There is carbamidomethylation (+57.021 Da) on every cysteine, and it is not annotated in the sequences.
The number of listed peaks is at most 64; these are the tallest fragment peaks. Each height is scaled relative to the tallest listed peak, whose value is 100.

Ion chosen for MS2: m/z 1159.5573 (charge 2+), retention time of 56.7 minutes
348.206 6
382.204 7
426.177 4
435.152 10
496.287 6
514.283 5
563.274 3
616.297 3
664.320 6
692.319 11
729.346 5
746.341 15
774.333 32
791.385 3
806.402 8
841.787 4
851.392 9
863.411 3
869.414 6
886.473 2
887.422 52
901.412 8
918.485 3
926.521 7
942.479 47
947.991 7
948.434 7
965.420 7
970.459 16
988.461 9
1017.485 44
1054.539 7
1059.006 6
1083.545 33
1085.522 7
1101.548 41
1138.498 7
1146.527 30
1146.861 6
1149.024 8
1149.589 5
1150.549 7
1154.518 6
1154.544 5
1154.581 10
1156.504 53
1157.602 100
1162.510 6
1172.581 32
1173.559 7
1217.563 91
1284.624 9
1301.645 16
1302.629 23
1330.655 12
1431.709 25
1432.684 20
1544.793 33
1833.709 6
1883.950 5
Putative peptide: SSMEPEIITIAEPEVEESATR
Confidence: 99%
Other contenders: none found
Modifications: none
Molecular formula: C97H160N24O39S
Calculated mass: 2317.0995 Da
Matched intensity: 60%
Cleavages seen: 10 of 20
Assignments: 435.15: b4, 563.27: y5, 692.32: y6, 746.34: a7, 774.33: b7, 791.39: y7, 869.41: b8-H2O, 887.42: b8, 942.48: y17(2+), 970.46: b9-H2O, 988.46: b9, 1017.49: y9, 1083.55: b10-H2O, 1101.55: b10, 1146.53: y10, 1150.55: p-H2O(2+), 1154.58: b11-H2O, 1172.58: b11, 1217.56: y11, 1301.65: b12, 1330.66: y12, 1431.71: y13, 1544.79: y14, 1883.95: y17

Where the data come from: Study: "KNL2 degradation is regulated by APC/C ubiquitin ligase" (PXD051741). The sample is from Arabidopsis thaliana. Conditions of this sample: extract: IgG bead affinity purification, in-gel tryptic digest. Proteins were subjected to digestion with trypsin. MS instrument: maXis.